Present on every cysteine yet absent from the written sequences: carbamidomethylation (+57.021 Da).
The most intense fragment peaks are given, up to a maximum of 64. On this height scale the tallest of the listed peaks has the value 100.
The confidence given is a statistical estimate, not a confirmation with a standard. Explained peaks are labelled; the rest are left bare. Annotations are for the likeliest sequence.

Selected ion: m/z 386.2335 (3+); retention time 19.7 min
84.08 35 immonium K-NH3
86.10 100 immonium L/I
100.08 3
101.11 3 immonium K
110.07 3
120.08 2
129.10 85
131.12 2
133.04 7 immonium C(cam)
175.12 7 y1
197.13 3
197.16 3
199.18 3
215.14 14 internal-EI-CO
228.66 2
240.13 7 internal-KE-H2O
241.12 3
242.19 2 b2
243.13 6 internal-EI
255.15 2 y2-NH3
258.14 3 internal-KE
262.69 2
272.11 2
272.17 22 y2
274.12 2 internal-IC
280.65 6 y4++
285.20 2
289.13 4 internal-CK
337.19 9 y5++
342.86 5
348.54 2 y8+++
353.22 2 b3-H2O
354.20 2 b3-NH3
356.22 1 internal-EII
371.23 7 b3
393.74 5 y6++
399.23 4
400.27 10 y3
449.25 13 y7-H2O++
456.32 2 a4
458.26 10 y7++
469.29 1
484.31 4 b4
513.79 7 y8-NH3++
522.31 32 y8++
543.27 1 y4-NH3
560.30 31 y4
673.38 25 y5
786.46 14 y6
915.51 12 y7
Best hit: IKEIICKPR (prob. 99%)
Modifications: only the fixed ones | Calculated monoisotopic mass: 1155.6798 Da | Share of listed intensity explained: 77% | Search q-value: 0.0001 | Precursor neutral mass: 1155.679 Da | Order not fixed by the main ion series: none

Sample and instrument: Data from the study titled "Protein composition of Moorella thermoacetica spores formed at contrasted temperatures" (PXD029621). Sample organism: Moorella thermoacetica ATCC 39073. The sample: strain: ATCC 39073; material: spores; treatment: sporulation at 55 °C; medium: meat liver agar; extract: total spore protein extract. The digest was prepared with trypsin. Instrument = Exactive Plus; fragmentation = HCD.